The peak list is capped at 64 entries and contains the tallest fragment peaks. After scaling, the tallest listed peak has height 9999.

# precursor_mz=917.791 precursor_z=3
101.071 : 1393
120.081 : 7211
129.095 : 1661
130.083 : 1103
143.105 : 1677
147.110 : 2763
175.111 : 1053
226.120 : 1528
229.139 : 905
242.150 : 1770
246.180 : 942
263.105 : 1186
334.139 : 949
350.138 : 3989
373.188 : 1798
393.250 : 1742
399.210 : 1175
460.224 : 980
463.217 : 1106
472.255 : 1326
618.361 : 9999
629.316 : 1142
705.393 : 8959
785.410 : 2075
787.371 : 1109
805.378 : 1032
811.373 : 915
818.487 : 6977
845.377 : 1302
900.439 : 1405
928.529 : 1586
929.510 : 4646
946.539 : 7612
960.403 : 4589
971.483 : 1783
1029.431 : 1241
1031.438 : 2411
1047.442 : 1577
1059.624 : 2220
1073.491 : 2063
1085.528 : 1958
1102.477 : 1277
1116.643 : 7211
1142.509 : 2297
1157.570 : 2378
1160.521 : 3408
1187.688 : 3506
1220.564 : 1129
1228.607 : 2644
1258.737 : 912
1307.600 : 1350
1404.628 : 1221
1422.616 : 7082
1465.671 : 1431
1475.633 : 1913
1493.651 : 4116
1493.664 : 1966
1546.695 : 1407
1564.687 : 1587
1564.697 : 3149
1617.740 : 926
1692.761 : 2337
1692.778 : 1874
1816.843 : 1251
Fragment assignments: 147.110: y1, 246.180: y2, 393.250: y3, 618.361: y5, 705.393: y6, 818.487: y7, 946.539: y8, 1059.624: y9, 1116.643: y10, 1187.688: y11, 1258.737: y12, 350.138: b3, 463.217: b4, 960.403: b9, 1047.442: b10, 1160.521: b11, 1307.600: b12, 1422.616: b13, 1493.651: b14, 1564.687: b15, 1692.761: b17, 928.529: y8-H2O, 929.510: y8-NH3, 1029.431: b10-H2O, 1142.509: b11-H2O, 1404.628: b13-H2O, 1475.633: b14-H2O, 1546.695: b15-H2O, 1617.740: b16-H2O, 226.120: internal PQ, 242.150: internal IQ, 334.139: internal FDA, 373.188: internal PQF, 472.255: internal PQFV, 101.071: imm Q, 120.081: imm F
Putative IDs:
1. SDFLGDTHSSIFDAAAGIQLSPQFVK (secure, 99%)
Modified residues: none
Intensity explained: 72%
Termini: one end was not made by the enzyme

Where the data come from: Cleavage enzyme: trypsin.